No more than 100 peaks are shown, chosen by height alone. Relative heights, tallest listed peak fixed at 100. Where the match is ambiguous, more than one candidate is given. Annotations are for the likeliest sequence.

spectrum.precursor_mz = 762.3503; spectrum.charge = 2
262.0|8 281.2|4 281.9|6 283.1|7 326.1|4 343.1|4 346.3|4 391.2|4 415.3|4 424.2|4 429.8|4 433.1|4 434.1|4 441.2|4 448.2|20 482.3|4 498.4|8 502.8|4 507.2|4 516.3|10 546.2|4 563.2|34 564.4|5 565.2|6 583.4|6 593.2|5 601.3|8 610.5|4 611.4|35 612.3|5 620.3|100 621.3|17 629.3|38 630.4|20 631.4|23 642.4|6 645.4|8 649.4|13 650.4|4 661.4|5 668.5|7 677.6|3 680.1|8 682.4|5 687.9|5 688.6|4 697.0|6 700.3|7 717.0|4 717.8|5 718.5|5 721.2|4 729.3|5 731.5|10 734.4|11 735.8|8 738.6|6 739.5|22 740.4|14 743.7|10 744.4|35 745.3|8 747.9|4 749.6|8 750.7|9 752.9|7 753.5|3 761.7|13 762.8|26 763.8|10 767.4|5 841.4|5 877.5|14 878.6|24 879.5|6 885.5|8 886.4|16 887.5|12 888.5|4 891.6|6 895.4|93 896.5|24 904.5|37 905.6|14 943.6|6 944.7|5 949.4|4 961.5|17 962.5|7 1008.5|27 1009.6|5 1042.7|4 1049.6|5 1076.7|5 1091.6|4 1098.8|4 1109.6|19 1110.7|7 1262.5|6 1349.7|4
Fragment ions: 391.2 is y3 +ESR, 448.2 is y4 +G, 563.2 is y5 +N[Deamidated], 620.3 is y6 +G, 767.4 is y7 +F, 895.4 is y8 +Q, 1008.5 is y9 +I, 1109.6 is y10 +T, 415.3 is b4, 516.3 is b5 +T, 629.3 is b6 +I, 904.5 is b8 +QF, 961.5 is b9 +G, 1262.5 is b12 +N[Deamidated]GE, 1349.7 is b13 +S, 1091.6 is y10-H2O, 611.4 is b6-H2O, 739.5 is b7-H2O, 886.4 is b8-H2O, 601.3 is a6, 564.4 is y5 isotope, 612.3 is b6-H2O isotope, 621.3 is y6 isotope, 630.4 is b6 isotope, 896.5 is y8 isotope, 905.6 is b8 isotope, 962.5 is b9 isotope, 1009.6 is y9 isotope, 1110.7 is y10 isotope
Peptide candidates: {"GLDETIQFGN[Deamidated]GESR": "99%"}
Formula: C63H98N18O26
Precursor error: -2.6 ppm
Explained intensity: 54%
Bond coverage: 10 of 13
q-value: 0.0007
Protein match: ABC-type transport system involved in cytochrome bd biosynthesis, ATPase and permease components (SAMN02745229_03159, A0A1M6BIA0)
Organism: Butyrivibrio fibrisolvens
Observed mass: 1522.686 Da
Order taken from the database: G1-E4

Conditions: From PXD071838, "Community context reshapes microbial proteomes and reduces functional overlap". For digestion, trypsin was used. Precursor fragmentation: CID. Fragment m/z values are accurate only to about 0.5.